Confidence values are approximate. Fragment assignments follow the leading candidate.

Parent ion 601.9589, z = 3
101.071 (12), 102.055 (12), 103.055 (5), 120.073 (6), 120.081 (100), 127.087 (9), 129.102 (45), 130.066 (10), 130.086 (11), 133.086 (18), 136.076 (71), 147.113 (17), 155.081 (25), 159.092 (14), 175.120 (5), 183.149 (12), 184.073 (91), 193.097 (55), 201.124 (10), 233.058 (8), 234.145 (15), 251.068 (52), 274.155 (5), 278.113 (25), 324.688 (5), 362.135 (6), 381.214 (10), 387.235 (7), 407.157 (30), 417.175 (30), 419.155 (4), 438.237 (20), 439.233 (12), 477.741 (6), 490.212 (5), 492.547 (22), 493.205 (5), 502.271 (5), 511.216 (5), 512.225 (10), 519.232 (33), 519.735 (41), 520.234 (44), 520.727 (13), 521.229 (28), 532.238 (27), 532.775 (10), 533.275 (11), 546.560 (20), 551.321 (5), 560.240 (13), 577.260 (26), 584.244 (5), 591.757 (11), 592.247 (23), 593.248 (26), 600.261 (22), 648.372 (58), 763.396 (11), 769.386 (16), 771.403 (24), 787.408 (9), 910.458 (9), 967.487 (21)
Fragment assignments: y1+ +K = 147.113; y2+ +S = 234.145; y3+ +F = 381.214; y4+ +G = 438.237; y5+ +L = 551.321; y6+ +P = 648.372; y6++ = 324.688; y7+ +D = 763.396; y8+ +F = 910.458; y9+ +G = 967.487; y10++ +P = 532.775; b2+ +[+57.0215]-YG = 278.113; b3+ +E = 407.157; b4+ +L = 520.234; b5+ +G = 577.260; y1-H2O+ = 129.102; y1-NH3+ = 130.086; a1+ = 193.097; internal PG-CO = 127.087; internal PG = 155.081; internal PGFD = 417.175; immonium E = 102.055; immonium F = 120.081; immonium Y = 136.076; y10++ isotope = 533.275
Candidate sequences:
- [+57.0215]-YGELGYPGFDPLGFSK, likely, 75%

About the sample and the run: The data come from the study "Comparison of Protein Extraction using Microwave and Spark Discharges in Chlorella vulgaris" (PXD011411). Organism: Chlorella vulgaris. The study compares protein extraction from the green alga Chlorella vulgaris by classical microwave treatment and by a self-developed spark discharge (plasma), and looks at protein modifications to judge which method is gentler. Proteins were recovered from the supernatant and the pellet, processed either directly after treatment or after 2 h incubation on ice. Conditions of this sample: material: whole cells; treatment: spark discharge; extract: pellet; time: directly processed. The digestion used trypsin. Instrument used: Q Exactive. Fragmentation used: HCD.